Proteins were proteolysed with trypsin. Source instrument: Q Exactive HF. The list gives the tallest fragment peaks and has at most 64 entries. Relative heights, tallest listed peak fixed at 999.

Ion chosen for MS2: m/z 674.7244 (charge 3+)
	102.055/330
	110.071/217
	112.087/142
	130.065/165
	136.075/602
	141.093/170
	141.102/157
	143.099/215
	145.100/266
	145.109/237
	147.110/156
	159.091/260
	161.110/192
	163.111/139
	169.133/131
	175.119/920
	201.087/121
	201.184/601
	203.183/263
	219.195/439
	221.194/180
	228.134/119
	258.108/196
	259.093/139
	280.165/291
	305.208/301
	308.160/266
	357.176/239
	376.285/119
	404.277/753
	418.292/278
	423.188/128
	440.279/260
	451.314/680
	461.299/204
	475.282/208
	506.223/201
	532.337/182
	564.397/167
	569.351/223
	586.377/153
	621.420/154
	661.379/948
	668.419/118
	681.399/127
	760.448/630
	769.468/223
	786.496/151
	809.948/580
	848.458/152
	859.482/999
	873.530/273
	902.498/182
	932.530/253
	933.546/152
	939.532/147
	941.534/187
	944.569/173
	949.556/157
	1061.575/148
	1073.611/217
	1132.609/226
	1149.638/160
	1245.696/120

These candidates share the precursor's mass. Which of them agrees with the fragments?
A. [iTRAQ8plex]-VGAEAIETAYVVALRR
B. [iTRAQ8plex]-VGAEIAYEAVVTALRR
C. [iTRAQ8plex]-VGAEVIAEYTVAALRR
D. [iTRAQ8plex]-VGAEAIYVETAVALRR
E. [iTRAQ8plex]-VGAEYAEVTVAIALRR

The answer is C, [iTRAQ8plex]-VGAEVIAEYTVAALRR. Matched b and y fragment ions: 7 for A, 7 for B, 16 for C, 8 for D and 7 for E.

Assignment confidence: firm
Interpreted peaks: {"102.06": "E immonium", "112.09": "R-NH3 immonium", "136.08": "Y immonium", "175.12": "y1", "201.09": "int. AE", "258.11": "int. GAE", "357.18": "int. GAEV", "376.29": "a1", "404.28": "b1", "461.30": "b2", "475.28": "y8 2+", "532.34": "b3", "569.35": "y5-NH3", "586.38": "y5", "661.38": "b4", "668.42": "y6-NH3", "681.40": "y12 2+", "760.45": "b5", "769.47": "y7-NH3", "786.50": "y7", "809.95": "y15 2+", "873.53": "b6", "932.53": "y8-NH3", "944.57": "b7", "949.56": "y8", "1061.58": "y9-NH3", "1073.61": "b8", "1132.61": "y10-NH3", "1149.64": "y10", "1245.70": "y11-NH3"}